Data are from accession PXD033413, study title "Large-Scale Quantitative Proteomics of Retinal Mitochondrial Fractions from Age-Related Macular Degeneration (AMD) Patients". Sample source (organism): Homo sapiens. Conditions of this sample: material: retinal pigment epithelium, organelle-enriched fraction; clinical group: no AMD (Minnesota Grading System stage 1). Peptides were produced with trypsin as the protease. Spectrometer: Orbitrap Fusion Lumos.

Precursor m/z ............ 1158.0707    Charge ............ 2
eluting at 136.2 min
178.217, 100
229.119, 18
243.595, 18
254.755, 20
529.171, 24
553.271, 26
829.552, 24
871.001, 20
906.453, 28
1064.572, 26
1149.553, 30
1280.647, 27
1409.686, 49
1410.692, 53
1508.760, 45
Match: DIADTYKVETDIIVADFSSGR [high]
PTMs: none | Molecular formula: C101H159N25O37 | Theoretical neutral mass: 2314.1329 Da | Explained intensity: 60% | Bonds covered: 6 of 20 | From protein: Inactive hydroxysteroid dehydrogenase-like protein 1 (HSDL1, Q3SXM5) | Location: 110-130 | Species: Homo sapiens | Residues the ladder does not order: D1-I2, A3-K7, T10-D11, I12-D16, F17-R21
Matched peaks: 229.12 b2, 553.27 y5, 906.45 b8, 1064.57 y10, 1149.55 p-NH3^2+, 1280.65 y12, 1409.69 y13, 1410.69 y13 isotope, 1508.76 y14